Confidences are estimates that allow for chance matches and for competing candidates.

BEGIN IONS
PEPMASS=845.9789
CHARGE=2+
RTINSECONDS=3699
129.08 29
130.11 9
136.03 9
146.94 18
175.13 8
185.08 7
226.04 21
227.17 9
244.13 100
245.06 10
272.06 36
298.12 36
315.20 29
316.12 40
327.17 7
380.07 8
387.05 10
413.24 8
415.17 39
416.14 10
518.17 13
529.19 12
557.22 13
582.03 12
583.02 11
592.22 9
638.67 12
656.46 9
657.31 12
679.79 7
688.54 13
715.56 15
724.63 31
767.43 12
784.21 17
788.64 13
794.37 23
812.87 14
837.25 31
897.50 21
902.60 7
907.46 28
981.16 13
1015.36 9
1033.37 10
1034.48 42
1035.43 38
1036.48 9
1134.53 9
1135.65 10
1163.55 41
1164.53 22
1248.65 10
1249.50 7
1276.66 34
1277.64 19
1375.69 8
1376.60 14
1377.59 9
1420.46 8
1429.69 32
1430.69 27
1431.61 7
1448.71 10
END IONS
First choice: DSLVIEHIQVNKAPK - near certain
Modified residues: none; Elemental formula: C75H127N21O23; Explained intensity: 68%; Cleavages seen: 13 of 14; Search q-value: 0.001; Measured neutral mass: 1689.943 Da; Termini: one end was not made by the enzyme; Residues whose order the peaks leave open: S2-L3
Assignments:
| m/z | ion |
|---|---|
| 146.94 | y1 |
| 244.13 | y2 |
| 315.20 | y3 |
| 557.22 | y5 |
| 656.46 | y6 |
| 897.50 | y8 |
| 1034.48 | y9 |
| 1163.55 | y10 |
| 1276.66 | y11 |
| 1375.69 | y12 |
| 688.54 | y12^2 |
| 788.64 | y14^2 |
| 316.12 | b3 |
| 415.17 | b4 |
| 657.31 | b6 |
| 794.37 | b7 |
| 907.46 | b8 |
| 1134.53 | b10 |
| 1248.65 | b11 |
| 1376.60 | b12 |
| 724.63 | b13^2 |
| 129.08 | y1-H2O |
| 226.04 | y2-H2O |
| 767.43 | y7-NH3 |
| 185.08 | b2-H2O |
| 298.12 | b3-H2O |
| 1429.69 | b13-H2O |
| 175.13 | a2 |
| 837.25 | prec-H2O^2 |
| 416.14 | b4+i |
| 1164.53 | y10+i |
| 1249.50 | b11+i |
| 1277.64 | y11+i |
| 1377.59 | b12+i |

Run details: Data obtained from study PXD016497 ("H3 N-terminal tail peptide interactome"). Sampled organism(s): Xenopus laevis. Recorded for this sample: material: egg extract; extract: biotinylated H3.3 N-terminal tail peptide pull-down, streptavidin beads. enzyme=trypsin. The instrument was Orbitrap Fusion, and the fragmentation method was HCD. Fragments were measured at unit resolution, so match them within 0.5 m/z.